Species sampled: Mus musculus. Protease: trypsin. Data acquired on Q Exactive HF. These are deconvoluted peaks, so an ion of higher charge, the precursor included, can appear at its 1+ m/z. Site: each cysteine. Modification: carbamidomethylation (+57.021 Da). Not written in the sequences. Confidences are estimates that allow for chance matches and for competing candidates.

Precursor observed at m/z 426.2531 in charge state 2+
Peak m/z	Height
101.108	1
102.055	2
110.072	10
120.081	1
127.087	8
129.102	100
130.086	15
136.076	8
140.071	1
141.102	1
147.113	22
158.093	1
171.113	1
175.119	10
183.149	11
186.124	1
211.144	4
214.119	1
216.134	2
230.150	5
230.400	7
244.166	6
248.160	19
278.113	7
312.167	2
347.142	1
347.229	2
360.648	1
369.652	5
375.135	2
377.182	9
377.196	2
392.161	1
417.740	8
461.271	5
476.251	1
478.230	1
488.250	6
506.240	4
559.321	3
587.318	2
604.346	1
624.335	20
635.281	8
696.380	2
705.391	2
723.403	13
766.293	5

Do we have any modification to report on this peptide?
The answer is no.

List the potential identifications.
KVYNVTK (confidence 0.99)

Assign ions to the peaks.
101.11: a1; 129.10: y1-H2O; 130.09: y1-NH3; 136.08: immonium Y; 147.11: y1; 211.14: b2-NH3; 230.15: y2-H2O; 248.16: y2; 347.23: y3; 377.18: int(VYN); 417.74: prec-NH3++; 461.27: y4; 476.25: int(VYNV); 478.23: int(YNVT); 488.25: b4-NH3; 587.32: b5-NH3; 604.35: b5; 624.34: y5; 705.39: b6; 723.40: y6

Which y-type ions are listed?
y1, y2, y3, y4, y5 and y6.

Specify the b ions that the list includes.
b5 and b6.

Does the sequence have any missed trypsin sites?
1, C-terminal to K1.

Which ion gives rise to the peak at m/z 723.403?
m/z 723.403, ion y6, the last 6 residues (VYNVTK), charge 1+.